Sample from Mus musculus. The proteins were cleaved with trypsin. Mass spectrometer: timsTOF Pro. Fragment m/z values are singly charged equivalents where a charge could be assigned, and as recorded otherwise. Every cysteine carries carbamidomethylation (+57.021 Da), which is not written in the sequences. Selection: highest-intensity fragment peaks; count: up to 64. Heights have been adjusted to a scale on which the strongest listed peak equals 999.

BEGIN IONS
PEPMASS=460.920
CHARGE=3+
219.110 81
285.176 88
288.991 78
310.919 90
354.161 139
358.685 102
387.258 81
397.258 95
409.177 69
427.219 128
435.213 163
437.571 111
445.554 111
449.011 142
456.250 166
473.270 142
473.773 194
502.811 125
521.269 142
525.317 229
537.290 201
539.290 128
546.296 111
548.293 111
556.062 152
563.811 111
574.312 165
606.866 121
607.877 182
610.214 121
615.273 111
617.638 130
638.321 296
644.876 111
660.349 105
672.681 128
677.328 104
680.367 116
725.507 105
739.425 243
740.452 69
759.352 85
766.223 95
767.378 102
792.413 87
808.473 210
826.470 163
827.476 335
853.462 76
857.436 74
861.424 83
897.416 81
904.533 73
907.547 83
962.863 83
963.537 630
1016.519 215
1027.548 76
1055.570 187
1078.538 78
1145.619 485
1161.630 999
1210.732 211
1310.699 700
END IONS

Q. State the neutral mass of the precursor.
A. 1379.738 Da [(m/z − 1.00728) × 3].

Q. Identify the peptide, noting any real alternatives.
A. AFAQHSTLQIHK
How sure: fairly high, 90%
Alternatives: -

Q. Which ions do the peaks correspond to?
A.
b2	219.110
y3	397.258
y8-H2O(2+)	473.270
y4	525.317
y9-H2O(2+)	537.290
y9(2+)	546.296
y7-H2O	808.473
y7	826.470
y8	963.537
y10-NH3	1145.619

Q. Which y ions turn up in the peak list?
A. y3, y4, y7, y8 and y9.

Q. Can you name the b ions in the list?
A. b2.

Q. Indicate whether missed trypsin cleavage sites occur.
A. No.